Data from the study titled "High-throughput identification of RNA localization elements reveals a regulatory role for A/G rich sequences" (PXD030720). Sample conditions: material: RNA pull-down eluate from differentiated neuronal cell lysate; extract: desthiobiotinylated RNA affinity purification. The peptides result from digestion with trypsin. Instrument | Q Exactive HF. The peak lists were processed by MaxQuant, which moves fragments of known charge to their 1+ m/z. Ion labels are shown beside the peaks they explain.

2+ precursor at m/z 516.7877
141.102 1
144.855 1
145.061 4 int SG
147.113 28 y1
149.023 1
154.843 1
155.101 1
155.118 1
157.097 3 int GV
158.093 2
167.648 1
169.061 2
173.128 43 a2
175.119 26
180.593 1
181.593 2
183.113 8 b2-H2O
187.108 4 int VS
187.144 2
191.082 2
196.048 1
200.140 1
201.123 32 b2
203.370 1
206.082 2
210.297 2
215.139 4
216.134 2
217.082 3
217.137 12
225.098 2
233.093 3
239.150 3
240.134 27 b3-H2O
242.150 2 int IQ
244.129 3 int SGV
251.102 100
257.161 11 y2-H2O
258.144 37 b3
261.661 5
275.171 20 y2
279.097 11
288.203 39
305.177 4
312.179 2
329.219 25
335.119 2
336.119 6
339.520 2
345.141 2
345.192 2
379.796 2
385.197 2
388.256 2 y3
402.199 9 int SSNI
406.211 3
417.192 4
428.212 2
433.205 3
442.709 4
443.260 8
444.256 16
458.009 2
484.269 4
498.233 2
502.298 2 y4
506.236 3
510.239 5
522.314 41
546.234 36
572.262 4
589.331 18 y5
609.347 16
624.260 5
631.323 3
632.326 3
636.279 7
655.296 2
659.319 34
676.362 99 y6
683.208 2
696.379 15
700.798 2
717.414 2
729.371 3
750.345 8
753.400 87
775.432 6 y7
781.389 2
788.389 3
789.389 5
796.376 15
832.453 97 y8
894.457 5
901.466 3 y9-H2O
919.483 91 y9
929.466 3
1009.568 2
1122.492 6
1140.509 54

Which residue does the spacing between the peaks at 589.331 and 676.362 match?
They sit 87.031 apart, and that matches serine (S) (residue mass 87.032).

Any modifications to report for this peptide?
No modifications to list.

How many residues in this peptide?
10 residues in total.

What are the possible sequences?
LSGVSSNIQK - 99%

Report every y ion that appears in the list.
y1, y2, y3, y4, y5, y6, y7, y8 and y9.

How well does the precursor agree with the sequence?
Compared with the calculated m/z (516.7878), the error amounts to -0.3 ppm.

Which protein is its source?
Rho GTPase-activating protein 30 (Arhgap30, Q640N3), residues 56 to 65.